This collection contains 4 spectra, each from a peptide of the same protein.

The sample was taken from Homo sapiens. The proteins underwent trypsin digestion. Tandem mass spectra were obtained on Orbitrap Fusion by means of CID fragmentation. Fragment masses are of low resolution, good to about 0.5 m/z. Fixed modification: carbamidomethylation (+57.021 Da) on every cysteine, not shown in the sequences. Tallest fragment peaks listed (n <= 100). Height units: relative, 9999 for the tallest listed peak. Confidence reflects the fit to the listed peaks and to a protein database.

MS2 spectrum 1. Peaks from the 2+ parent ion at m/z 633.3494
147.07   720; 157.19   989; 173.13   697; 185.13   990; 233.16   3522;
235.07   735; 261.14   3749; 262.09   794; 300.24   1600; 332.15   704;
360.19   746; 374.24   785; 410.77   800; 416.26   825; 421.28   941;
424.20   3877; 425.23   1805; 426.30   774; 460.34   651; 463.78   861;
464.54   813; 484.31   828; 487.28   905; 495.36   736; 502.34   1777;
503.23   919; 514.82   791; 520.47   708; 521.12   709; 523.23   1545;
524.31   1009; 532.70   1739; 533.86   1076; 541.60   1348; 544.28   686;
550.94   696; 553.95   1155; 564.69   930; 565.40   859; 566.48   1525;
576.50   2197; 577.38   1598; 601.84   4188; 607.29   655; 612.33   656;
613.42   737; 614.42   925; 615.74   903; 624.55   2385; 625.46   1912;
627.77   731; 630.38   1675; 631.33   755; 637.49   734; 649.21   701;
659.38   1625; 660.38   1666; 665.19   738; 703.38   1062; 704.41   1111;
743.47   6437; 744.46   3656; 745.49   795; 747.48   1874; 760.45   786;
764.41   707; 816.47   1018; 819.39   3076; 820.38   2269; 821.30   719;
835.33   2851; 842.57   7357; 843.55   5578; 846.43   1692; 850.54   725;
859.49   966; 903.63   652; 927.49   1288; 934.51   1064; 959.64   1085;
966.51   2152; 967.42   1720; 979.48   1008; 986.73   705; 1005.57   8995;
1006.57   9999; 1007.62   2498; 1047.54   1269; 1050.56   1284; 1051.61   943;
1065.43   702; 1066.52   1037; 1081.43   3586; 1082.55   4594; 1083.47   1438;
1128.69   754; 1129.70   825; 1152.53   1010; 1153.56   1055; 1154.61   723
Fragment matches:
y1+ 147.07
a2+ 233.16
b2+ 261.14
y3+ 374.24
b3+ 424.20
y4-H2O+ 484.31
a4+ 495.36
y4+ 502.34
b4+ 523.23
y5-H2O+ 612.33
y5-NH3+ 613.42
precursor-H2O++ 624.55
y5+ 630.38
y5+ 13C 631.33
y6+ 743.47
y6+ 13C 744.46
b6-NH3+ 747.48
b6+ 764.41
y7+ 842.57
y8+ 1005.57
Candidate sequences:
1. M[Oxidation]LYVLQQQVK | 99%

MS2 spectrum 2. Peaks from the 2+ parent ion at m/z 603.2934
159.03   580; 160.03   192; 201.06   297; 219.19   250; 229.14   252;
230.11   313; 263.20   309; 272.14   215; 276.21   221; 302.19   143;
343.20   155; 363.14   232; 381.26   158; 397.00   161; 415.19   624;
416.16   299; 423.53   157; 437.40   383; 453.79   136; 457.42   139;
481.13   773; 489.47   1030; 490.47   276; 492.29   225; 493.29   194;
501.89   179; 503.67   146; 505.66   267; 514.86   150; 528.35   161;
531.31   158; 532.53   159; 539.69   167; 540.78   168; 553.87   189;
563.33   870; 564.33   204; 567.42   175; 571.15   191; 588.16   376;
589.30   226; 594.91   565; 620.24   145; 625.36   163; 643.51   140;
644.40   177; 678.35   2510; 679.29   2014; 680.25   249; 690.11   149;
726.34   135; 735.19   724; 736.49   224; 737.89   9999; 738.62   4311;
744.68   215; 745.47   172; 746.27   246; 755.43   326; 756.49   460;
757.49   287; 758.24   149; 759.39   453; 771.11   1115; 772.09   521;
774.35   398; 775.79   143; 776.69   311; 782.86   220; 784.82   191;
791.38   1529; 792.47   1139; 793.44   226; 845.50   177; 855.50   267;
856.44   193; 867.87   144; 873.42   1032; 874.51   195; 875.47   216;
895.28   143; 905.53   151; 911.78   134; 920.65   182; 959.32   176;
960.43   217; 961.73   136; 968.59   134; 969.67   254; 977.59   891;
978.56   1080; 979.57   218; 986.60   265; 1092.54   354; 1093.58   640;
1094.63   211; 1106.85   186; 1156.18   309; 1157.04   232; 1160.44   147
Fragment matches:
Imm-W 159.03
b2+ 229.14
y3+ 363.14
b3+ 415.19
y8++ 489.47
y4+ 492.29
y5+ 563.33
y5+ 13C 564.33
y6+ 678.35
y7-NH3+ 774.35
y7+ 791.38
y8-NH3+ 960.43
y8+ 977.59
y9+ 1092.54
Candidate sequences:
1. LDWLDAETSR | 99%

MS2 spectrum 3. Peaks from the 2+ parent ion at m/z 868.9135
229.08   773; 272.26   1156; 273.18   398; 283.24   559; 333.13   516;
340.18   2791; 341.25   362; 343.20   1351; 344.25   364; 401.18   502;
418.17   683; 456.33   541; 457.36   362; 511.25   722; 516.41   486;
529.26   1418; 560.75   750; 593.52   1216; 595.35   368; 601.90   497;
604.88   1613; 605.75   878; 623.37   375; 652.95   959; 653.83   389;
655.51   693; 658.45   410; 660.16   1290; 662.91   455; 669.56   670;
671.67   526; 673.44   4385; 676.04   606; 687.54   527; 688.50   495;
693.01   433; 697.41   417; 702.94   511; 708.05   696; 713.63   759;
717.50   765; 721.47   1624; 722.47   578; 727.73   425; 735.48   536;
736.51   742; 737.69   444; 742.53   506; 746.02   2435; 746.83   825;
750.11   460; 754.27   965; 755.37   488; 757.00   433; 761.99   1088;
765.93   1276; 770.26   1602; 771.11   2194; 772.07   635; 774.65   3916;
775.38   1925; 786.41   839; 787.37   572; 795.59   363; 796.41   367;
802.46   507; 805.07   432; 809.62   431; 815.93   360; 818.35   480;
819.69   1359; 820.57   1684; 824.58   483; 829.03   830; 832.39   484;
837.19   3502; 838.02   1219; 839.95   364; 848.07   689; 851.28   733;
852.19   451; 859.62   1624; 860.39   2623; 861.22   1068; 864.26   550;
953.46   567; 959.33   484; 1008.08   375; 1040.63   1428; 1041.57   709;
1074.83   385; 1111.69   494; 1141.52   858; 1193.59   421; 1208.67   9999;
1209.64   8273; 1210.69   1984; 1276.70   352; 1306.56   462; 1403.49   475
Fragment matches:
b2-H2O+ 229.08
y2+ 272.26
y3+ 343.20
b4+ 401.18
y4+ 456.33
b5-H2O+ 511.25
b5+ 529.26
y5+ 593.52
y11++ 604.88
y14++ 746.02
y15++ 774.65
y8+ 953.46
y9+ 1040.63
y9+ 13C 1041.57
y10+ 1111.69
y11+ 1208.67
y11+ 13C 1209.64
Candidate sequences:
1. [Acetyl]-M[Oxidation]GPGQPASTCVHLAPR | 99%

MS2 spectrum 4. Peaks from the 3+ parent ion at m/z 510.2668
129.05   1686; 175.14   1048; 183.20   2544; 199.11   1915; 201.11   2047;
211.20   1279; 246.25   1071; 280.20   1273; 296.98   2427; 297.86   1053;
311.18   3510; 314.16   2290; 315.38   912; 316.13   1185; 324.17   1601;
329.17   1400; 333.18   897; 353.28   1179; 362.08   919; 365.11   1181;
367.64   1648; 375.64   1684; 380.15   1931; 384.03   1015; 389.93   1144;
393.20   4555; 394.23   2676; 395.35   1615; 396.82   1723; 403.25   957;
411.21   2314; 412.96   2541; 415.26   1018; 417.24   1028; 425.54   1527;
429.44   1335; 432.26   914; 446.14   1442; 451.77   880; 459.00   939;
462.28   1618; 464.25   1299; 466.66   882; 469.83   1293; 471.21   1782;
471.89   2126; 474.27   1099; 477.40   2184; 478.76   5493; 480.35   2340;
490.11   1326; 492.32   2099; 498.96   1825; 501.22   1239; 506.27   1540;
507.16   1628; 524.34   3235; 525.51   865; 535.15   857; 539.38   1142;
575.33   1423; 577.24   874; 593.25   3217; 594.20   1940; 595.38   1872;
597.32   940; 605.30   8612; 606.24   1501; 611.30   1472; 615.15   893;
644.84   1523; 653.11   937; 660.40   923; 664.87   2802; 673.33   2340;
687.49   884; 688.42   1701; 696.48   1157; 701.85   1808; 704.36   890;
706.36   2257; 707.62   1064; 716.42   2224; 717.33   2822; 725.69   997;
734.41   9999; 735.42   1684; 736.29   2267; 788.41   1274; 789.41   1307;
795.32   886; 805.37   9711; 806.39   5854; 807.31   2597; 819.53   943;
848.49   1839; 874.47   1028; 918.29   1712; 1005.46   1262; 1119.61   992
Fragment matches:
b2+ 201.11
b4-H2O+ 393.20
y3+ 403.25
b4+ 411.21
b5-H2O+ 506.27
b5+ 524.34
b5+ 13C 525.51
b6-H2O+ 593.25
y5+ 605.30
y5+ 13C 606.24
b6+ 611.30
y12++ 664.87
y6-NH3+ 717.33
y6+ 734.41
y6+ 13C 735.42
y7+ 805.37
y7+ 13C 806.39
y9+ 1005.46
Candidate sequences:
1. EAPLLSLAEDSQQK | 99%

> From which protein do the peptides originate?
Protein moonraker (KIAA0753, Q2KHM9).

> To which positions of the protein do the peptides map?
MGPGQPASTCVHLAPR (1-16), MLYVLQQQVK (268-277), LDWLDAETSR (641-650), EAPLLSLAEDSQQK (870-883).

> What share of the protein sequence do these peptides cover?
They account for 50 of the protein's 967 residues (5%).